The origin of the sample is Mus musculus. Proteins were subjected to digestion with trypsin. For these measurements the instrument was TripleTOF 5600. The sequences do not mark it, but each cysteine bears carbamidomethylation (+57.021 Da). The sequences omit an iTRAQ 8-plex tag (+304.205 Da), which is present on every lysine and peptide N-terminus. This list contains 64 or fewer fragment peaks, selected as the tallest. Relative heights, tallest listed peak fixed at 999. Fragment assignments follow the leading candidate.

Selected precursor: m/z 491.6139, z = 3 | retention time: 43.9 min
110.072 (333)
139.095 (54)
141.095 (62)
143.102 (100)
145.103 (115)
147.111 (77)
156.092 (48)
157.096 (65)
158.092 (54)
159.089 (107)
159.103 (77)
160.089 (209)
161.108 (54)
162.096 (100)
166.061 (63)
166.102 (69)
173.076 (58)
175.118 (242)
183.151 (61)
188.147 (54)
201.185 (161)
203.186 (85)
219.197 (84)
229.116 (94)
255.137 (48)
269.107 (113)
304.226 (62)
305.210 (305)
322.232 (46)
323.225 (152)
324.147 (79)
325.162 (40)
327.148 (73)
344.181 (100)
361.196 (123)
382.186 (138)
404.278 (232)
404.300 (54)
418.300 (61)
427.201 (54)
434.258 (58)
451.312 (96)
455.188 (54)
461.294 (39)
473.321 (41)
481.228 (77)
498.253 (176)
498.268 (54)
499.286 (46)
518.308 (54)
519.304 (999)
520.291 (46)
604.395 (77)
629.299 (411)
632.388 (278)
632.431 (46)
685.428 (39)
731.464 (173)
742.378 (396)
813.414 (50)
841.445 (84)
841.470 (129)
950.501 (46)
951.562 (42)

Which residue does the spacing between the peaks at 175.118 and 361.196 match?
Observed 186.078, residue mass 186.079, matched to tryptophan (W).

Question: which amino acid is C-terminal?
Arginine (R)

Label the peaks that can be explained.
175.118 → y_1
361.196 → y_2
498.253 → y_3
629.299 → y_4
742.378 → y_5
841.445 → y_6
404.278 → b_1
519.304 → b_2
632.388 → b_3
731.464 → b_4
158.092 → y_1-NH3
481.228 → y_3-NH3
604.395 → a_3
229.116 → int DL
269.107 → int MH
382.186 → int LMH
110.072 → immonium H
159.089 → immonium W
305.210 → tag ion

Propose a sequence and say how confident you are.
VDLVLMHWR (99%)

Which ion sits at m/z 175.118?
Identity of m/z 175.118: y_1 - the last residue (R), charge 1+.

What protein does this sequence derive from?
DnaJ heat shock protein family (Hsp40) member C13 (Dnajc13, D4AFX7), residues 719 to 727.

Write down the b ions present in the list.
b1, b2, b3 and b4.

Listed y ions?
y1, y2, y3, y4, y5 and y6.